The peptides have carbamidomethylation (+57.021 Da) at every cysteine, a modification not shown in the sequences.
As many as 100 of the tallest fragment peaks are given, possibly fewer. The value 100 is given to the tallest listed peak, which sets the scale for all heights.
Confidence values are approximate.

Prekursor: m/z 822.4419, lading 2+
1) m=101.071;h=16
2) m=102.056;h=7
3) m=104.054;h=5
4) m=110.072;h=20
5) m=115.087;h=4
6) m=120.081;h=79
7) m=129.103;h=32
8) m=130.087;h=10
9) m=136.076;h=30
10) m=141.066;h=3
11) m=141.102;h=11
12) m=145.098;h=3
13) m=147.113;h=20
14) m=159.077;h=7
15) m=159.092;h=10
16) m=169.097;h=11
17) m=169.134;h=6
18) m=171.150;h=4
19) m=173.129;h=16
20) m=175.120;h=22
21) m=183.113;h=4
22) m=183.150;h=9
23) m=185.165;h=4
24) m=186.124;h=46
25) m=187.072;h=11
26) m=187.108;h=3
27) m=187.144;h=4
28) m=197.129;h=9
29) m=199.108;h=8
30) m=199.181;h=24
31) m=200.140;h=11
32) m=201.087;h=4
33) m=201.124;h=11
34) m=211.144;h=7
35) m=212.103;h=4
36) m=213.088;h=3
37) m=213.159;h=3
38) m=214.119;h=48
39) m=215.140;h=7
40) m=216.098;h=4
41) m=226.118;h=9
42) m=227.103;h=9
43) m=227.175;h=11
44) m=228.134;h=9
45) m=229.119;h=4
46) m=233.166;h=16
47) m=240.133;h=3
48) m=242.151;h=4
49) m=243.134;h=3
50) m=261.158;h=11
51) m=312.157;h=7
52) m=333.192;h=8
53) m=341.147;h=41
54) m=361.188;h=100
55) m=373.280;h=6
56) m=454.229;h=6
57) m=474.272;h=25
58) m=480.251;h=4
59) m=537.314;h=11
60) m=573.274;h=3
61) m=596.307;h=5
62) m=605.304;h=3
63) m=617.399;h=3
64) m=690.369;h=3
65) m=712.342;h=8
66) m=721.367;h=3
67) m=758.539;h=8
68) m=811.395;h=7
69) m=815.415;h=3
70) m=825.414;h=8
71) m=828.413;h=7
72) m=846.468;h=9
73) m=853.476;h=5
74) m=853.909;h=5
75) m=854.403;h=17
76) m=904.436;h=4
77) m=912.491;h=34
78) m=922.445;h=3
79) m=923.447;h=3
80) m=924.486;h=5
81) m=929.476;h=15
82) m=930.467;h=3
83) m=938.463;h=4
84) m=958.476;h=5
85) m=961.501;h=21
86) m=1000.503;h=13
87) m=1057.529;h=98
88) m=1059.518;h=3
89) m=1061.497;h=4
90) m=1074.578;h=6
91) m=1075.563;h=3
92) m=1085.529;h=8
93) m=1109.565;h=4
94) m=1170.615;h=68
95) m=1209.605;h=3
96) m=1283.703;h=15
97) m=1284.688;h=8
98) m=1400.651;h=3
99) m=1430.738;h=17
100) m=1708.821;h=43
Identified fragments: y7 828.41; y8 +T 929.48; y9 +A 1000.50; y10 +G 1057.53; y11 +I 1170.62; y12 +I 1283.70; b2 +NV 214.12; b3 +F 361.19; b4 +I 474.27; y2-H2O 229.12; y7-NH3 811.40; b9-H2O 912.49; b13-H2O(2+) 690.37; a2 186.12; a3 333.19; int VL-CO 185.17; int II-CO 199.18; int PD 213.09; int VL 213.16; int TN 216.10; int II 227.18; int FI-CO 233.17; int IGA 242.15; int FI 261.16; int PDV 312.16; imm(F) 120.08
Match: NVFIIGATNRPDVLD
Probability: 0.98
Molecular formula: C73H118N20O23
Theoretical neutral mass: 1642.8679 Da
Bond coverage: 7 of 14
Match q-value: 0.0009
From protein: Valosin-containing protein homolog (Tb10.70.1190, Q38B27)
Position in protein: 603-617
Precursor neutral mass: 1642.869 Da
Termini: one end was not made by the enzyme
Order not shown by the fragments: N1-V2, N9-D15

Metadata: Source organism: Trypanosoma brucei. Sample details: material: cells; time: bloodstream form. Protease for the digest: trypsin. Measurements were performed with Q Exactive as the instrument. Fragment m/z values are singly charged equivalents where a charge could be assigned, and as recorded otherwise.